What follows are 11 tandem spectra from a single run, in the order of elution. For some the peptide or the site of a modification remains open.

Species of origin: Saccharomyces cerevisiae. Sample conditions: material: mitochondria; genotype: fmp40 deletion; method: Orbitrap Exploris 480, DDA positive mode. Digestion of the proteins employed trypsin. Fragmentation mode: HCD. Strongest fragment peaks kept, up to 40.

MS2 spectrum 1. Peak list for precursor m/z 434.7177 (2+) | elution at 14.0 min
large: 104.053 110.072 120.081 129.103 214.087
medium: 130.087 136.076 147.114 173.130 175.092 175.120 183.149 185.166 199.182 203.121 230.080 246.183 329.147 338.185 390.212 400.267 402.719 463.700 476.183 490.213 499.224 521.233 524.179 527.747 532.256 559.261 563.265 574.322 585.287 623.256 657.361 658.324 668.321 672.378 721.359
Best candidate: FM[Oxidation]NN[Deamidated]VVK
Confidence: 0.50
Competing matches: FM[Oxidation]N[Deamidated]NVVK (0.50)
Protein match: D-lactate dehydrogenase [cytochrome] 1, mitochondrial (DLD1, P32891)
Fragment matches, taking the likeliest candidate:
* 120.081 = imm(F)
* 129.103 = y1-H2O
* 104.053 = imm(M)
* 147.114 = y1
* 130.087 = y1-NH3
* 657.361 = y6-CH4SO
* 574.322 = y5
* 721.359 = y6
* 658.324 = b6-CH4SO
* 246.183 = y2
* 402.719 = precursor-CH4SO 2+
* 329.147 = internal NN[Deamidated]V
* 623.256 = b5
* 476.183 = internal M[Oxidation]NN[Deamidated]V
* 524.179 = b4

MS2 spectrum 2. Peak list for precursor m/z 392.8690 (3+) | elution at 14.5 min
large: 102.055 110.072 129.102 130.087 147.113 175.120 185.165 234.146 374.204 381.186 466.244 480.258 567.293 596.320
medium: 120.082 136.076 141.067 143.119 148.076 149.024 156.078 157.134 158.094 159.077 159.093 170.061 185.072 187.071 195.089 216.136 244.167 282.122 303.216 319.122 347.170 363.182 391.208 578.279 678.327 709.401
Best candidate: HGSVVETGSFR selected as M+1
Confidence: 0.99
Explained intensity: 37%
Bonds covered: 6 of 10
Protein match: ATP-dependent permease MDL1, mitochondrial (MDL1, P33310)
Residues the ladder does not order: H1-G2, G8-F10
Fragment matches:
* 110.072 = imm(H)
* 102.055 = imm(E)
* 466.244 = y4
* 480.258 = b5
* 175.120 = y1
* 567.293 = y5
* 195.089 = b2
* 678.327 = y6-H2O
* 120.082 = imm(F)
* 282.122 = b3
* 391.208 = y3-H2O
* 363.182 = b4-H2O
* 158.094 = y1-NH3

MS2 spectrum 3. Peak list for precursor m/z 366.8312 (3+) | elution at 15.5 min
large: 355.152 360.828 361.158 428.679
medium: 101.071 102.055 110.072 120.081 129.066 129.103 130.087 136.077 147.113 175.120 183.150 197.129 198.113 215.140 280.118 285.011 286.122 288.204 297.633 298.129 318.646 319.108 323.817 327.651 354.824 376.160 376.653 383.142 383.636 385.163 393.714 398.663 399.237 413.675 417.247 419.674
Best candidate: EISDAQEIR, carrying a calcium ion in place of two protons (+37.947 Da) at an undetermined site
Confidence: 0.90
Protein match: External NADH-ubiquinone oxidoreductase 1, mitochondrial (NDE1, P40215)
Fragment matches:
* 361.158 = precursor-NH3 3+
* 360.828 = precursor-H2O 3+
* 428.679 = y7 2+
* 385.163 = y6 2+
* 288.204 = y2
* 175.120 = y1
* 419.674 = y7-H2O 2+
* 323.817 = y8 3+
* 102.055 = a1
* 215.140 = a2
* 417.247 = y3
* 376.653 = y6-NH3 2+
* 286.122 = y7 3+
* 376.160 = y6-H2O 2+
* 101.071 = imm(Q)
* 399.237 = y3-H2O

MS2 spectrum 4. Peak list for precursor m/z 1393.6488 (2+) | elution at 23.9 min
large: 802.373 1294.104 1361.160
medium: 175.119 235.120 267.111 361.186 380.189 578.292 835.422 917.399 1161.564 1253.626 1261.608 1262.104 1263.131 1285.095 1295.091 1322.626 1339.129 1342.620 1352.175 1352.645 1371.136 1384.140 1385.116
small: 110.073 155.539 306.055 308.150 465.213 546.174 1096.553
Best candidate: TPHEIQEANSVDM[Oxidation]SALKDPQTDADR selected as M+2
Confidence: 0.75
Competing matches: TPHEIQEAN[Deamidated]SVDM[Oxidation]SALKDPQTDADR selected as M+1 (0.10); other (0.15)
Protein match: Cytochrome b-c1 complex subunit Rieske, mitochondrial (RIP1, P08067)
Fragment matches, taking the likeliest candidate:
* 802.373 = y7
* 175.119 = y1
* 1384.140 = precursor-NH3 2+
* 361.186 = y3
* 917.399 = y8
* 267.111 = internal HE
* 578.292 = b5
* 235.120 = internal PH
* 1285.095 = y23-NH3 2+
* 465.213 = b4
* 110.073 = imm(H)

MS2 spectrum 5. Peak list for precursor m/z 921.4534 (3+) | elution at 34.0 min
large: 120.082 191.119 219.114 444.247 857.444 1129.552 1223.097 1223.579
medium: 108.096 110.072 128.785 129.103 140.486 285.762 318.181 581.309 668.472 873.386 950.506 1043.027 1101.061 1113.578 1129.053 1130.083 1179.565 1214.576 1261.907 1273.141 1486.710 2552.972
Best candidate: AFVSTGDGTVNVKEEDYLQQHPEAK
Confidence: 0.90
Mass error: +6.8 ppm
Explained intensity: 70%
Bonds covered: 11 of 24
Protein match: Mitochondrial escape protein 2 (YME2, P32843)
Residues the ladder does not order: A1-F2, G6-D7, G8-N11, V12-K13, E14-D16, L18-Q20, P22-K25
Fragment matches:
* 191.119 = a2
* 219.114 = b2
* 444.247 = y4
* 857.444 = y14 2+
* 120.082 = imm(F)
* 1223.097 = y22 2+
* 1179.565 = y21 2+
* 1043.027 = y18 2+
* 1214.576 = y22-NH3 2+
* 1486.710 = y12
* 581.309 = y5
* 110.072 = imm(H)
* 129.103 = y1-H2O
* 1129.053 = y20 2+
* 950.506 = y8
* 1113.578 = y9
* 318.181 = b3

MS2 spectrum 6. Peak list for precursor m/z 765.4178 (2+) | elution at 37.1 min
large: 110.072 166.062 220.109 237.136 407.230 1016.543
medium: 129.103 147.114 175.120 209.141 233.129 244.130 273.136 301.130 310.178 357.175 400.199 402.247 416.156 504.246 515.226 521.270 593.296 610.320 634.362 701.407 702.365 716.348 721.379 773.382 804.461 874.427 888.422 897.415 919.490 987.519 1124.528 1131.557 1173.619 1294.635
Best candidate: VGSLSVITPATANN[Deamidated]GK
Confidence: 0.65
Competing matches: VGSLSVITPATAN[Deamidated]NGK (0.15); other (0.20)
Fragment matches, taking the likeliest candidate:
* 773.382 = y8
* 874.427 = y9
* 987.519 = y10
* 147.114 = y1
* 504.246 = y5
* 244.130 = b3
* 129.103 = a2
* 1173.619 = y12

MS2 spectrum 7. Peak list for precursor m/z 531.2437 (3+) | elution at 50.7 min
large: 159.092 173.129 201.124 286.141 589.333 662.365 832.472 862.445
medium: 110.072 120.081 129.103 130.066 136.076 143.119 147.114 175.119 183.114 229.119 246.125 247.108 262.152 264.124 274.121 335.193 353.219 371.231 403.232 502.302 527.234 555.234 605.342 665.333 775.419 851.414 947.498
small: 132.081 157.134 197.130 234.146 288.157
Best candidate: QYGS[Dehydrated]HWWSGWTSK
Confidence: 0.35
Competing matches: other (0.65)
Fragment matches:
* 159.092 = y3-H2O 2+
* 129.103 = y1-H2O
* 274.121 = b2-H2O
* 665.333 = y6
* 136.076 = imm(Y)
* 555.234 = b5
* 147.114 = y1
* 110.072 = imm(H)
* 851.414 = y7
* 335.193 = y3
* 234.146 = y2

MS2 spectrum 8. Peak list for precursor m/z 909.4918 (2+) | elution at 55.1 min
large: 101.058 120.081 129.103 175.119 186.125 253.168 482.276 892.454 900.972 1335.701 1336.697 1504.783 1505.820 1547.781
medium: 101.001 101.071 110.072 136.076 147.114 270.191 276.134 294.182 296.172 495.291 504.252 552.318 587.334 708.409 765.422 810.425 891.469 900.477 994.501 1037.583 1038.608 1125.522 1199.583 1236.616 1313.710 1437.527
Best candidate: LRPDVEITLFESQNR selected as M+1
Confidence: 0.99
Explained intensity: 44%
Bonds covered: 7 of 14
Protein match: Protoporphyrinogen oxidase (HEM14, P40012)
Residues the ladder does not order: L1-R2, P3-D4, E6-I7, T8-L9, F10-E11, S12-N14
Fragment matches:
* 482.276 = b4
* 1547.781 = y13
* 253.168 = b2-NH3
* 120.081 = imm(F)
* 175.119 = y1
* 900.972 = precursor-NH3 2+ isotope
* 1336.697 = y11 isotope
* 1335.701 = y11
* 900.477 = precursor-NH3 2+
* 270.191 = b2
* 1313.710 = b11
* 504.252 = y4
* 101.071 = imm(Q)
* 1037.583 = b9
* 1236.616 = y10
* 994.501 = y8

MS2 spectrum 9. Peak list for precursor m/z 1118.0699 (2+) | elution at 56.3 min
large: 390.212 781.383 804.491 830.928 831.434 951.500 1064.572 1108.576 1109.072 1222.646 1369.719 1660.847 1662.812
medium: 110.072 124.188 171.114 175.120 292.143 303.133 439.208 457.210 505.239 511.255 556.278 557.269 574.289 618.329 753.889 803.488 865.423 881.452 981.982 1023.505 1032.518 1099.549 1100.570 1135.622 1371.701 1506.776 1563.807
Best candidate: VATSNTPGHFSALGLYIDAGSR selected as M+1
Confidence: 0.99
Explained intensity: 83%
Bonds covered: 16 of 21
Protein match: Mitochondrial-processing peptidase subunit alpha (MAS2, P11914)
Residues the ladder does not order: V1-A2, S4-N5, G14-L15, A19-S21
Fragment matches:
* 390.212 = y4
* 1660.847 = y16
* 1222.646 = y12
* 831.434 = y16 2+ isotope
* 1109.072 = precursor-NH3 2+
* 951.500 = y9
* 1369.719 = y13
* 830.928 = y16 2+
* 1064.572 = y10
* 781.383 = y7
* 1108.576 = precursor-H2O 2+
* 1135.622 = y11
* 175.120 = y1
* 574.289 = b6
* 618.329 = y6
* 505.239 = y5
* 881.452 = y17 2+
* 1563.807 = y15
* 865.423 = b9
* 303.133 = internal TSN
* 981.982 = y19 2+
* 556.278 = b6-H2O
* 1506.776 = y14
* 110.072 = imm(H)
* 1032.518 = y20 2+
* 171.114 = b2
* 439.208 = internal PGHF
* 292.143 = internal PGH
* 1023.505 = y20-H2O 2+
* 753.889 = y14 2+

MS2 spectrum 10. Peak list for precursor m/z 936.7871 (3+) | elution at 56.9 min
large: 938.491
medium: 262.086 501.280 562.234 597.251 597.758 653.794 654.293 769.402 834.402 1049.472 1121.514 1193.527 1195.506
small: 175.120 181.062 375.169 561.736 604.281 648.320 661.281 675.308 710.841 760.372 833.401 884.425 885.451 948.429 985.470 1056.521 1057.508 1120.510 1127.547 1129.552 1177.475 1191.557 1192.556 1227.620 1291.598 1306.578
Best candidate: none found

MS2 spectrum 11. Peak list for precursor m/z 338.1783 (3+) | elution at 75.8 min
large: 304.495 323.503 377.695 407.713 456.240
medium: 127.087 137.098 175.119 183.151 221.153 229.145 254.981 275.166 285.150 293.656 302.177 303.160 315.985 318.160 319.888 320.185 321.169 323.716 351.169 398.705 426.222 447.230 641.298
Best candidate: TPLDFLLR with a calcium ion in place of two protons (+37.947 Da); the site is not settled
Confidence: 0.90
Protein match: Glycerol-3-phosphate dehydrogenase, mitochondrial (GUT2, P32191)
Fragment matches:
* 304.495 = y7 3+
* 407.713 = y6 2+
* 456.240 = y7 2+
* 351.169 = y5 2+
* 398.705 = y6-H2O 2+
* 447.230 = y7-H2O 2+
* 175.119 = y1